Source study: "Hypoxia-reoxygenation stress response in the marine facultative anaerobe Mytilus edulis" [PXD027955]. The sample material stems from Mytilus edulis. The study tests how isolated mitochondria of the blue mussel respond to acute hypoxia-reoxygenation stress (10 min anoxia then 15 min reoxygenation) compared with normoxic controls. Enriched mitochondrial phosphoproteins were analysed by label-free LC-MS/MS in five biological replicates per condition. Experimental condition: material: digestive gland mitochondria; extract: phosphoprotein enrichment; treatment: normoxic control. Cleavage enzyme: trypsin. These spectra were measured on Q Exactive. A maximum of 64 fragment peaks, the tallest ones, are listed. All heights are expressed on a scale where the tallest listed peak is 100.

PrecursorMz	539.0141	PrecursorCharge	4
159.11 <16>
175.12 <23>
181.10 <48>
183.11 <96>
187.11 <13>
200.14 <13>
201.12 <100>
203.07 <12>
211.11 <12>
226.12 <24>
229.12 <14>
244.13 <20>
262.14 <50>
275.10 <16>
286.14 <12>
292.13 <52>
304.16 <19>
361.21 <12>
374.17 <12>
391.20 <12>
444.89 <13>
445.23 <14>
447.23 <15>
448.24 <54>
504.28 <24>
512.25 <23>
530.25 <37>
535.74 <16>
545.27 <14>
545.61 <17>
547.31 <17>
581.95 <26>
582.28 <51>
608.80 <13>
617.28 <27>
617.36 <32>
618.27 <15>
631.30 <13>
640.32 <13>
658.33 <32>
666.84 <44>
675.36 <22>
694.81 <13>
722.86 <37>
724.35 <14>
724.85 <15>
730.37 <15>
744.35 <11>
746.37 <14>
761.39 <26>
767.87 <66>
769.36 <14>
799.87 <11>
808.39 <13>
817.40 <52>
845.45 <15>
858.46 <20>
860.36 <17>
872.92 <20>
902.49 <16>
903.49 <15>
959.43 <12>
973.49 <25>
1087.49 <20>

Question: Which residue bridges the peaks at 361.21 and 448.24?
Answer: The interval measures 87.03 and matches serine (S), residue mass 87.03.

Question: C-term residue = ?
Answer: K, lysine.

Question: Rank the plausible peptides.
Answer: EVYQVSDERKEDQVSVDK
Reliability: very high

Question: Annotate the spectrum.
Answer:
159.11,int(VS-CO)
187.11,int(VS)
201.12,a2
203.07,int(SD)
211.11,b2-H2O
229.12,b2
244.13,y2-H2O
262.14,y2
292.13,int(YQ)
361.21,y3
374.17,b3-H2O
391.20,int(VYQ)
444.89,y11^3
445.23,y11^3+i
448.24,y4
512.25,y13^3
545.27,y14^3
545.61,y14^3+i
547.31,y5
608.80,b10-H2O^2
631.30,b16^3
658.33,y6-NH3
666.84,y11^2
675.36,y6
724.35,y12^2
724.85,y12^2+i
767.87,y13^2
808.39,y14-H2O^2
817.40,y14^2
872.92,y15-NH3^2

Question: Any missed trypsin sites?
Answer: The enzyme failed to cut after R9 and K10, giving a count of 2.

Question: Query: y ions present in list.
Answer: y2, y3, y4, y5, y6, y11, y12, y13 and y14.

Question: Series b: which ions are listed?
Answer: b2 and b16.

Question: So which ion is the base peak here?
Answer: At m/z 201.12: a2, corresponding to the first 2 residues (EV), charge 1+, minus CO.